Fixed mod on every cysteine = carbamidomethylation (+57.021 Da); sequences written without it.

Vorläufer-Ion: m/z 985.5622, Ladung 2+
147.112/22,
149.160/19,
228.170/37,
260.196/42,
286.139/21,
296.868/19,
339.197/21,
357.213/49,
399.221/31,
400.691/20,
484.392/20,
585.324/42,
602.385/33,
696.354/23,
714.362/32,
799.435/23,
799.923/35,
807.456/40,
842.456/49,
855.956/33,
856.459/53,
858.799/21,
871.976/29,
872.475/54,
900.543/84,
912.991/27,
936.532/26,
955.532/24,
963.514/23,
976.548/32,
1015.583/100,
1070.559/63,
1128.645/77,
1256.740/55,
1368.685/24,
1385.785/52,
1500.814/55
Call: VKEIDEKLDGQLTQLLK [99%]
Mods: none | Molecular formula: C87H152N22O29 | Intensity explained: 81% | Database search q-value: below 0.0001 | Precursor neutral mass: 1969.110 Da | Residues whose order the peaks leave open: V1-K2, G10-L12, T13-Q14
Identified fragments:
147.112/22 (y1+),
149.160/19 (none),
228.170/37 (b2+),
260.196/42 (y2+),
286.139/21 (int LDG),
296.868/19 (none),
339.197/21 (b3-H2O+),
357.213/49 (b3+),
399.221/31 (none),
400.691/20 (none),
484.392/20 (none),
585.324/42 (b5+),
602.385/33 (y5+),
696.354/23 (b6-H2O+),
714.362/32 (b6+),
799.435/23 (b14++),
799.923/35 (none),
807.456/40 (y14++),
842.456/49 (b7+),
855.956/33 (b15++),
856.459/53 (b15++ M+1),
858.799/21 (none),
871.976/29 (y15++),
872.475/54 (y15++ M+1),
900.543/84 (y8+),
912.991/27 (none),
936.532/26 (none),
955.532/24 (b8+),
963.514/23 (none),
976.548/32 (precursor-H2O++),
1015.583/100 (y9+),
1070.559/63 (b9+),
1128.645/77 (y10+),
1256.740/55 (y11+),
1368.685/24 (none),
1385.785/52 (y12+),
1500.814/55 (y13+)

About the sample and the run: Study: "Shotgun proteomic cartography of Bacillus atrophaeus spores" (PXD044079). The sample was sourced from Bacillus atrophaeus ATCC 9372. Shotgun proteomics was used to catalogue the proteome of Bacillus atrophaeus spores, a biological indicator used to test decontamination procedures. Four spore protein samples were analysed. The sample: strain: ATCC 9372; material: spores; extract: SDS-PAGE single band, trypsin digest. Digestion protease: trypsin. Acquisition instrument: Q Exactive HF.